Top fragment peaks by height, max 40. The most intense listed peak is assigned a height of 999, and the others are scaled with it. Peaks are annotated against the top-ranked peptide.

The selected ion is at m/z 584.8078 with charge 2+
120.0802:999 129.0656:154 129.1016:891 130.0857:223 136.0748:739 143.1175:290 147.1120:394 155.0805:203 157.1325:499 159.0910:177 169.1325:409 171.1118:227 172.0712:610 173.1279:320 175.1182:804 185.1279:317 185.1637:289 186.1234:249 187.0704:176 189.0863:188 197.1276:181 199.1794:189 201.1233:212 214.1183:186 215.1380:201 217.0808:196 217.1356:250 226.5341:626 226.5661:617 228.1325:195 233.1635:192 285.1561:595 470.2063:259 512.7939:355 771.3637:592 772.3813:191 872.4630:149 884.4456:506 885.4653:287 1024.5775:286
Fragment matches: 129.1016 = y1-H2O, 130.0857 = y1-NH3, 136.0748 = imm(Y), 147.1120 = y1, 172.0712 = b2, 285.1561 = b3, 470.2063 = y3, 771.3637 = y6, 884.4456 = y7
Matches:
  NGLLTTVC(cam)YK: near certain
Chemical formula: C51H85N13O16S
Calculated monoisotopic mass: 1167.5958 Da
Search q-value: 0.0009

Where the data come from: Sample conditions: material: tomb wall material. Protein digestion was performed with trypsin. Fragment spectra were generated by HCD and measured on Orbitrap Exploris 480.